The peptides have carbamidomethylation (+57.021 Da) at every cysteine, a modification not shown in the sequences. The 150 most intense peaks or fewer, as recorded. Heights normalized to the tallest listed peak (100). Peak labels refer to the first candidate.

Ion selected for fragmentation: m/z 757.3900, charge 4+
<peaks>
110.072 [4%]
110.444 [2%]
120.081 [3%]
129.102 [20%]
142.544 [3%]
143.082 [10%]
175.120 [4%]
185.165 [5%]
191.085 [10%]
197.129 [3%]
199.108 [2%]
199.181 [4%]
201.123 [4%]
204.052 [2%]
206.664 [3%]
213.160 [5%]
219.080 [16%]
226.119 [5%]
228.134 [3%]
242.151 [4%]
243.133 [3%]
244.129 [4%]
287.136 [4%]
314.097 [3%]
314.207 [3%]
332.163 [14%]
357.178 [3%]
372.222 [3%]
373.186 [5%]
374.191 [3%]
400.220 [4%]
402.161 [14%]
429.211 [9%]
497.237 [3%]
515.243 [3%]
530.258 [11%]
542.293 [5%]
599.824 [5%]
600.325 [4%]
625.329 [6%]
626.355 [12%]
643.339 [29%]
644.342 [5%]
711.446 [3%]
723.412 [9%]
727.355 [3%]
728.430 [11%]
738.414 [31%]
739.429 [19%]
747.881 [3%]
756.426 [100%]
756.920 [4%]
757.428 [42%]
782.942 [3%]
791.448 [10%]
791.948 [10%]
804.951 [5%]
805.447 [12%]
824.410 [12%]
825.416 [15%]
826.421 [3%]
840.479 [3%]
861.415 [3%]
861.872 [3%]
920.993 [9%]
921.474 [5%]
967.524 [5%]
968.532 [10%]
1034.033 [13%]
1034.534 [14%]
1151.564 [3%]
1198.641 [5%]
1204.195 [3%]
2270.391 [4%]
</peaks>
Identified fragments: 129.102 -> y1-H2O, 191.085 -> a2, 219.080 -> b2, 226.119 -> internal AAT-H2O, 244.129 -> internal AAT, 332.163 -> b3, 357.178 -> internal LQD, 402.161 -> internal QDSA, 626.355 -> y5, 723.412 -> y6, 782.942 -> y15-NH3 2+, 791.448 -> y15 2+, 791.948 -> y15 2+ isotope, 920.993 -> y18 2+, 1034.033 -> y20 2+, 1034.534 -> y20 2+ isotope
ID: SMIILQDSAPESGDAPRPPPAATPPERPK picked at isotope +1
Conf.: 0.85
Next best: SMIILQ(deam)DSAPESGDAPRPPPAATPPERPK (confidence 0.05)
Theoretical neutral mass: 3024.5339 Da
Explained intensity: 26%
Bond coverage: 7 of 28
From protein: SH3 and multiple ankyrin repeat domains protein 3 (SHANK3, Q9BYB0)
Organism: Homo sapiens
Order not shown by the fragments: S1-M2, I4-A9, P10-E11, S12-D14, A15-T23, P25-K29

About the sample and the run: The sample was taken from Homo sapiens. Recorded for this sample: strain: primary human umbilical vein endothelial cells (HUVEC); material: cells; extract: nuclear protein fraction; treatment: untreated control; method: Q Exactive, data-dependent label-free. The peptides result from digestion with trypsin. Fragment ions were generated by HCD.